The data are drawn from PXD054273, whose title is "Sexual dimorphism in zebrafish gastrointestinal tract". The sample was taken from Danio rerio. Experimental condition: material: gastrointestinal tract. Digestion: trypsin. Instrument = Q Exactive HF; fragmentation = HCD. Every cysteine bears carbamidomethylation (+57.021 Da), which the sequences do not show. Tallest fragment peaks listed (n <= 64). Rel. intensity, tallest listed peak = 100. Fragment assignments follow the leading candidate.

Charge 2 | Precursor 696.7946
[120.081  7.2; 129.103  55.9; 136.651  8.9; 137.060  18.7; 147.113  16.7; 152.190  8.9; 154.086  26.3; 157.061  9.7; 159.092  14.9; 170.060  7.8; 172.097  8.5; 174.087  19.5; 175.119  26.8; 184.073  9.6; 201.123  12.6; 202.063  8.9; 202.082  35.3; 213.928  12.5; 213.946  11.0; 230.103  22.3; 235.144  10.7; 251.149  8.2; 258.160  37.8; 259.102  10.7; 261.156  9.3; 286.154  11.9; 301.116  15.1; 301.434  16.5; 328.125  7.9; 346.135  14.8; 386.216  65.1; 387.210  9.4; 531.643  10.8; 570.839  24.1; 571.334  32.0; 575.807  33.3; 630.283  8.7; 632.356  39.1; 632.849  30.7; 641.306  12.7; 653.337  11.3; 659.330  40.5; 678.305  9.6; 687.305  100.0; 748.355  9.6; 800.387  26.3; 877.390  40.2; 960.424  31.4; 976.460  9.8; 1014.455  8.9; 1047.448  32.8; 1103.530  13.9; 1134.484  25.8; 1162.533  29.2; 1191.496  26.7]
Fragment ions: 687.31 [y6], 386.22 [y3], 202.08 [b2], 1047.45 [y9], 960.42 [y8], 175.12 [y1], 1191.50 [y11], 800.39 [y7], 1134.48 [y10], 174.09 [a2], 346.14 [b4], 259.10 [b3], 184.07 [b2-H2O], 630.28 [y5], 328.13 [b4-H2O]
Putative peptide: NSGSSCIGT(+27.99)DPNR
Estimated probability: 0.90
Could also be: nothing close
Mods: formylation on T9
Formula: C52H85N19O24S
Theoretical neutral mass: 1391.5736 Da
Explained intensity: 38%
Source protein: Carboxypeptidase B (cpb1, F1QJN9)
Order taken from the database: N1-S2, T9-D10, P11-N12